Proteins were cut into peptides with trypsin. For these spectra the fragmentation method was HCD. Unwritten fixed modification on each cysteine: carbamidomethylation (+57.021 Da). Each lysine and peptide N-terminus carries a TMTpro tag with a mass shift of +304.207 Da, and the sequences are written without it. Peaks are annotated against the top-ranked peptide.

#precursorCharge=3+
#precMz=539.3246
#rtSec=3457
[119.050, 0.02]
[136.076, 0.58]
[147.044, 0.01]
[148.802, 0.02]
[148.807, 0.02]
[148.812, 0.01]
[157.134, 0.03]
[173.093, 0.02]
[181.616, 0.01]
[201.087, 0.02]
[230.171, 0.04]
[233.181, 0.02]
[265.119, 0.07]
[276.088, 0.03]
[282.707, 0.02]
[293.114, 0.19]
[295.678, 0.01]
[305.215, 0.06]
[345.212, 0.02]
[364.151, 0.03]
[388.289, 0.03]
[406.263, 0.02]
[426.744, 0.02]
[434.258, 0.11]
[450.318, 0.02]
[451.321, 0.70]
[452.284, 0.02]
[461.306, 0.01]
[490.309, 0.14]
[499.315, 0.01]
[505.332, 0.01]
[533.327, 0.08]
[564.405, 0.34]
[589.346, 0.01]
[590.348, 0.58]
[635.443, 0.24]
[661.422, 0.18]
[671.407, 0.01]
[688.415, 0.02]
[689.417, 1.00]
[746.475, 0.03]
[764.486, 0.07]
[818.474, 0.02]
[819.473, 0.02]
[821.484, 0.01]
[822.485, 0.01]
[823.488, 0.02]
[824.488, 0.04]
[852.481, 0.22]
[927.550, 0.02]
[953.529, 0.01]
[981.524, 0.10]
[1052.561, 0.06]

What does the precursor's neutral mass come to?
By the relation M = (m/z − 1.00728) × 3, M is 1614.952 Da.

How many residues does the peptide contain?
Residues: 9.

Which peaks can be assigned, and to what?
451.321,y1
564.405,y2
282.707,y2 2+
635.443,y3
764.486,y4
927.550,y5
434.258,b1
533.327,b2
590.348,b3
689.417,b4
852.481,b5
981.524,b6
1052.561,b7
746.475,y4-H2O
671.407,b4-H2O
406.263,a1
505.332,a2
661.422,a4
824.488,a5
953.529,a6
173.093,EA-CO internal
201.087,EA internal
265.119,YE-CO internal
293.114,YE internal
364.151,YEA internal
136.076,imm(Y)
305.215,intact tag

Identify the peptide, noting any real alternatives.
- EVGVYEALK (99%)